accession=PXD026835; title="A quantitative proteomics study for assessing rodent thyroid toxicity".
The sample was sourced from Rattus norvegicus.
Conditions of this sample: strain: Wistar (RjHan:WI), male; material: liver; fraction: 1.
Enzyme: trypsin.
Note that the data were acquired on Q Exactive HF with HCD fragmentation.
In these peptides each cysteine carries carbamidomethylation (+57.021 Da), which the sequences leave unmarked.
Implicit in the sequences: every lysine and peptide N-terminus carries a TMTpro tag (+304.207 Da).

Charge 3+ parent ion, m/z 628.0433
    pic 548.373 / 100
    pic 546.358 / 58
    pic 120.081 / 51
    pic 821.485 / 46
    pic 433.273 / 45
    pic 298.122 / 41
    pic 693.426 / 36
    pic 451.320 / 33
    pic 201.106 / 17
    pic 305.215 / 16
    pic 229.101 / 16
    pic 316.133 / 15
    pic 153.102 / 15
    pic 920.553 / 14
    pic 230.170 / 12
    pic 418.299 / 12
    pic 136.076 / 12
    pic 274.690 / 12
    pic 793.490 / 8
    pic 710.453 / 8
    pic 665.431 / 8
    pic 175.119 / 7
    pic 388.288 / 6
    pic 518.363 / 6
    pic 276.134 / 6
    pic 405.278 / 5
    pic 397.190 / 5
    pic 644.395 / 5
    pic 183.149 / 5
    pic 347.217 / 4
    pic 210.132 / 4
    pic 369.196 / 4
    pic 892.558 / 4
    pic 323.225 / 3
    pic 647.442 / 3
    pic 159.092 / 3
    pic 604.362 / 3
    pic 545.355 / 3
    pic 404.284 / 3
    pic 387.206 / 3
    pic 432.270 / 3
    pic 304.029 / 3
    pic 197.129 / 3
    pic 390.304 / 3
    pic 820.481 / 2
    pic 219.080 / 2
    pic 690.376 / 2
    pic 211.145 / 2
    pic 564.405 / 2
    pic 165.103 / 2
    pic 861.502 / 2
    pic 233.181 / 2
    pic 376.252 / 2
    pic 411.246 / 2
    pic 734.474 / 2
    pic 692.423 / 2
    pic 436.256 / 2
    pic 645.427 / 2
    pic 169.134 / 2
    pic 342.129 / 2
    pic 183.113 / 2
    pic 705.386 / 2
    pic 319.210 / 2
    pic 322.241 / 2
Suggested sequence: QLFQVPMSVPK
Estimated probability: 99%
Competing matches: none in contention
Calculated mass: 1881.1043 Da | Error: +2.0 ppm | Matched intensity: 77% | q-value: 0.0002 | Source protein: Glutathione S-transferase kappa 1 (Gstk1, P24473) | Protein positions: 75-85 | Taxon: Rattus norvegicus | Observed mass: 1881.108 Da | Order not shown by the fragments: P6-M7
Marked peaks:
y2	548.373
b2	546.358
immonium F	120.081
b4	821.485
b1	433.273
int. PMS-H2O	298.122
b3	693.426
y1	451.320
int. PM-CO	201.106
intact tag	305.215
int. PM	229.101
int. PMS	316.133
b5	920.553
y2++	274.690
a4	793.490
a3	665.431
a2	518.363
int. FQ	276.134
a1	405.278
a5	892.558
y3	647.442
int. VP	197.129
int. MS	219.080
y4	734.474
int. VP-CO	169.134